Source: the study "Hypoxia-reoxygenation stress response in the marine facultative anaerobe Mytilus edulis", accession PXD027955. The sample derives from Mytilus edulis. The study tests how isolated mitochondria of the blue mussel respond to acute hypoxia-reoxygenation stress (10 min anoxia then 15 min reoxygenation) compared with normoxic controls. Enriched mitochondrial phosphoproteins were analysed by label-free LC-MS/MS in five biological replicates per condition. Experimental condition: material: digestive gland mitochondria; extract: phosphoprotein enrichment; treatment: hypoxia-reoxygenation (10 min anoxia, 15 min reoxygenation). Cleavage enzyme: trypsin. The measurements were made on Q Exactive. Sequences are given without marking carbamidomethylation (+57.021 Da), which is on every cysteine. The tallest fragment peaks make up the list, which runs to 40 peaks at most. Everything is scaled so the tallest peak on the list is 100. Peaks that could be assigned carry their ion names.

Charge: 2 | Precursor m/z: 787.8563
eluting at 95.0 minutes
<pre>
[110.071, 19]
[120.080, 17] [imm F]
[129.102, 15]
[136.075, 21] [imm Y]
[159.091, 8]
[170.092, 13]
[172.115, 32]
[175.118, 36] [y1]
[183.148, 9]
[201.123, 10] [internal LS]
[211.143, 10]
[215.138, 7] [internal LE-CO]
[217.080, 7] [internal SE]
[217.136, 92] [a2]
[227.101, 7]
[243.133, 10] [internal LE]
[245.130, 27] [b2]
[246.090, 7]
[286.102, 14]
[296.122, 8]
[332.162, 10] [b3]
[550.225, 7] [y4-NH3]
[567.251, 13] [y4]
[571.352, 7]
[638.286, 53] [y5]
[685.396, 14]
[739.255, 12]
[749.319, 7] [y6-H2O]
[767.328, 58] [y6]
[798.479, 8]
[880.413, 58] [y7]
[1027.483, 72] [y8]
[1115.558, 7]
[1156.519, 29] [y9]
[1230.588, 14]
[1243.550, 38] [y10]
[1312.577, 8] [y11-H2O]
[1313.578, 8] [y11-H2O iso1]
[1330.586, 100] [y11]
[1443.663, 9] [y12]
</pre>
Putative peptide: MLSSEFLEANYDR
How sure: high
Alternatives: -
Molecular formula: C68H103N17O24S
Precursor error: -6.5 ppm
Matched intensity: 77%
Backbone bonds with an ion: 10 of 12
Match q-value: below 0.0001
Protein match: CAB39 (MEDL_61251, A0A8S3UV17)
Position in protein: 196-208
Precursor neutral mass: 1573.698 Da
Residues whose order the peaks leave open: N10-D12